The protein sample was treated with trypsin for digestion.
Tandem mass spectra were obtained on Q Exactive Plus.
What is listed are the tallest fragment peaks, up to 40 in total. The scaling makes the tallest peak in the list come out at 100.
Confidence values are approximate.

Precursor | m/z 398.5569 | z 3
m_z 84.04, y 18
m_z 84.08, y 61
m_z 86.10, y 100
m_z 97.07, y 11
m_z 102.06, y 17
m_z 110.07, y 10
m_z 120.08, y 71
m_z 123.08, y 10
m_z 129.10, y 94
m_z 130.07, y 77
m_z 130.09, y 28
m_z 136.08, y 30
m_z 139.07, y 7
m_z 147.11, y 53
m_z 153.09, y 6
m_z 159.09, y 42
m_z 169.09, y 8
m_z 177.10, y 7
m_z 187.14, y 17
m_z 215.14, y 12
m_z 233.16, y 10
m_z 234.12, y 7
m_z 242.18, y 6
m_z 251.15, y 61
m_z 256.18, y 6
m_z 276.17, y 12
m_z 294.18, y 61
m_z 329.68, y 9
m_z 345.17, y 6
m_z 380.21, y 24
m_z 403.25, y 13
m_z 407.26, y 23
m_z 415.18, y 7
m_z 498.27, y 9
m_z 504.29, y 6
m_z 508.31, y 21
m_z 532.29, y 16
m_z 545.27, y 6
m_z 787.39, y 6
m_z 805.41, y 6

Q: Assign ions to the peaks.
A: Imm-E-H2O at 84.04; Imm-K-NH3 at 84.08; Imm-L/I at 86.10; Imm-E at 102.06; Imm-F at 120.08; y1-H2O at 129.10; y1-NH3 at 130.09; y1 at 147.11; Imm-W at 159.09; TL-CO internal at 187.14; TL internal at 215.14; b2 at 242.18; y2-H2O at 276.17; y2 at 294.18; y3 at 407.26; y4 at 508.31; b6 at 787.39

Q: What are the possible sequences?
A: {"LKEEWTLFK": "very high, 99%"}

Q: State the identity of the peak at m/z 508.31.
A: m/z 508.31, ion y4, the last 4 residues (TLFK), charge 1+.

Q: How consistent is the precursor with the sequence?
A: The calculated m/z comes out at 398.5570, for an error of -0.3 ppm.